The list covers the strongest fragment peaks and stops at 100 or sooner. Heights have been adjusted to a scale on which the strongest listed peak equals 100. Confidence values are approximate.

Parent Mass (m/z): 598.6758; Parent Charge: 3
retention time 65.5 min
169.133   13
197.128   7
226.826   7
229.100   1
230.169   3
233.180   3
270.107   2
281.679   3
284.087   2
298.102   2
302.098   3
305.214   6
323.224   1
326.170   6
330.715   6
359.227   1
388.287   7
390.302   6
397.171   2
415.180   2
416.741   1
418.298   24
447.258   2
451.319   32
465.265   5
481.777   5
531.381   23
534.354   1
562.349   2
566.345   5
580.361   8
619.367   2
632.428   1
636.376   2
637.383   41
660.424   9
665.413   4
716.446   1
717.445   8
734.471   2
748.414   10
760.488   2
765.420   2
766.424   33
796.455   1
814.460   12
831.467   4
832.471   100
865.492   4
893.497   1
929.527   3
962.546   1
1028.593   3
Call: (+304.21)-ILEGDPVEGEK(+304.21)
Conf.: 0.99
Chemical formula: C67[13C]14H134N14[15N]4O26; Calculated mass: 1793.0068 Da; Explained intensity: 85%; From protein: Holliday junction branch migration complex subunit RuvB (ruvB, P61529); Residues: 4-14; Measured neutral mass: 1793.006 Da; Order not fixed by the main ion series: none
Peaks accounted for:
169.133 → internal-PV-CO
197.128 → internal-PV
270.107 → internal-GDP
281.679 → y2-H2O++
284.087 → internal-EGD-H2O
302.098 → internal-EGD
305.214 → cleaved tag
326.170 → internal-PVE
390.302 → a1
415.180 → internal-LEGD
418.298 → b1
451.319 → y1
481.777 → y6++
531.381 → b2
562.349 → y2-H2O
580.361 → y2
619.367 → y3-H2O
632.428 → a3
637.383 → y3
660.424 → b3
717.445 → b4
748.414 → y4-H2O
766.424 → y4
814.460 → b5-H2O
832.471 → b5
865.492 → y5
929.527 → b6
962.546 → y6
1028.593 → b7

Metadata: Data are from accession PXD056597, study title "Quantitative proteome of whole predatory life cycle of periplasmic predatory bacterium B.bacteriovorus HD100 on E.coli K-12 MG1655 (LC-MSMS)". The sample was sourced from Bdellovibrio bacteriovorus HD100. Experimental condition: strain: HD100 and K-12 MG1655; material: cell pellet; genotype: wild type; medium: Ca/HEPES buffer. Protein digestion was performed with trypsin. Data were collected on Orbitrap Fusion Lumos.